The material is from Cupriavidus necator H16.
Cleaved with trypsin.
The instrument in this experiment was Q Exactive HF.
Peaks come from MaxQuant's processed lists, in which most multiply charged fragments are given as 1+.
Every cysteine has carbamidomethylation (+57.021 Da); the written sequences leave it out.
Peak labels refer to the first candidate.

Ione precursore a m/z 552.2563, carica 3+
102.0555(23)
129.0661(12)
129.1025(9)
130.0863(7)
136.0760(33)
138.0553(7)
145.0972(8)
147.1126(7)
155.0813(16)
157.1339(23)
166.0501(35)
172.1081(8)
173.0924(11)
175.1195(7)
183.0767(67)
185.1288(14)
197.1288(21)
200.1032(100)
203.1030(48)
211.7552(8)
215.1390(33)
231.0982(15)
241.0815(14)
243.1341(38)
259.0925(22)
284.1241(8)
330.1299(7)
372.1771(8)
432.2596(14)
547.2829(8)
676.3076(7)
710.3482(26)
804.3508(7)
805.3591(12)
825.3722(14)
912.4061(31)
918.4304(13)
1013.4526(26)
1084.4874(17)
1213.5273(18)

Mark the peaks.
102.0555: immonium E | 129.1025: y1-H2O | 130.0863: y1-NH3 | 136.0760: immonium Y | 145.0972: int. AT-CO | 147.1126: y1 | 155.0813: int. AT-H2O | 172.1081: a2 | 173.0924: int. AT | 183.0767: b2-NH3 | 200.1032: b2 | 215.1390: int. IE-CO | 231.0982: int. EE-CO | 241.0815: int. EE-H2O | 243.1341: int. IE | 259.0925: int. EE | 330.1299: int. EEA | 372.1771: int. IEE | 432.2596: y3 | 547.2829: y4 | 710.3482: y5 | 825.3722: y6 | 912.4061: y7 | 1013.4526: y8 | 1084.4874: y9 | 1213.5273: y10

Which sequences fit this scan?
AQIEEATSDYDREK
P(correct): 99%
Close rivals: nothing close

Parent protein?
Chaperonin GroEL (groEL, Q0KDR7), residues 351 to 364.

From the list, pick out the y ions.
y1, y3, y4, y5, y6, y7, y8, y9 and y10.

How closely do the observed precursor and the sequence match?
From the calculated m/z, 552.2567, an error of -0.7 ppm follows.